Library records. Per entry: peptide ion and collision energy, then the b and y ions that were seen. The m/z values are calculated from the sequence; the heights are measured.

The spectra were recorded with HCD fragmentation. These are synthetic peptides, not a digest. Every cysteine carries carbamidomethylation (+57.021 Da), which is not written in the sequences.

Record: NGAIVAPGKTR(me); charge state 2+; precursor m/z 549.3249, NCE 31
172.07 20 b2
189.13 2 y1
243.11 97 b3
286.68 5 y5++
322.20 9 y6++
356.19 30 b4
371.73 3 y7++
428.27 10 y8++
455.26 4 b5
463.79 4 y9++
492.30 8 y10++
572.35 75 y5
643.39 70 y6
742.46 100 y7
855.54 42 y8
926.58 3 y9

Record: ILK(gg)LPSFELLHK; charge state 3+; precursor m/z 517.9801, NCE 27
147.11 6 y1
227.18 22 b2
255.67 2 y4++
284.17 13 y2
291.70 2 b4++
320.19 2 y5++
340.23 1 b5++
383.74 2 b6++
393.73 11 y6++
397.26 12 y3
437.25 1 y7++
469.31 25 b3
485.77 33 y8++
510.34 21 y4
521.80 3 b8++
542.31 21 y9++
578.34 2 b9++
582.40 18 b4
634.88 6 b10++
639.38 31 y5
663.38 100 y10++
703.41 2 b11++
719.92 59 y11++
766.48 8 b6
786.45 24 y6
873.48 18 y7
913.55 4 b7
970.54 88 y8
1042.59 7 b8
1083.62 11 y9
1155.68 1 b9

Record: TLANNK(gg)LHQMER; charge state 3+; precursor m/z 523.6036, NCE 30
175.12 4 y1
215.14 21 b2
286.18 2 b3
304.16 2 y2
350.66 1 y5++
407.21 2 y6++
435.20 4 y3
528.27 5 y7++
563.26 10 y4
585.30 12 y8++
642.32 21 y9++
677.84 100 y10++
700.32 15 y5
734.38 6 y11++
813.40 8 y6
1055.54 2 y7
1169.58 1 y8

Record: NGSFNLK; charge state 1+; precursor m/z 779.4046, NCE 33
147.11 19 y1
172.07 31 b2
259.10 56 b3
260.20 33 y2
374.24 100 y3
520.22 43 b5
521.31 64 y4
608.34 26 y5
633.30 77 b6
665.36 39 y6

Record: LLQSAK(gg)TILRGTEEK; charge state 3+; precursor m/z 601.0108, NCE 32
147.11 37 y1
227.18 19 b2
276.16 19 y2
523.80 8 y9++
644.86 24 y10++
680.38 24 y11++
719.37 11 y6
723.90 100 y12++
787.93 73 y13++
832.45 11 y7
844.47 18 y14++
945.54 13 y8
1046.58 32 y9

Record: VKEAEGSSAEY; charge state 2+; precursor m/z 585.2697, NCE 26
182.08 100 y1
228.17 7 b2
311.12 12 y2
357.21 2 b3
382.16 3 y3
428.25 5 b4
430.21 2 b9++
469.19 3 y4
494.73 6 b10++
557.29 10 b5
613.25 4 y6
701.35 4 b7
742.29 2 y7
788.38 5 b8
859.42 12 b9
988.46 14 b10

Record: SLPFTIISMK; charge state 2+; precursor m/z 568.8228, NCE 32
147.11 9 y1
201.12 18 b2
278.15 5 y2
298.18 1 b3
365.19 13 y3
420.24 2 y7++
468.76 100 y8++
478.27 14 y4
546.29 5 b5
659.38 3 b6
692.40 67 y6
839.47 43 y7
936.52 53 y8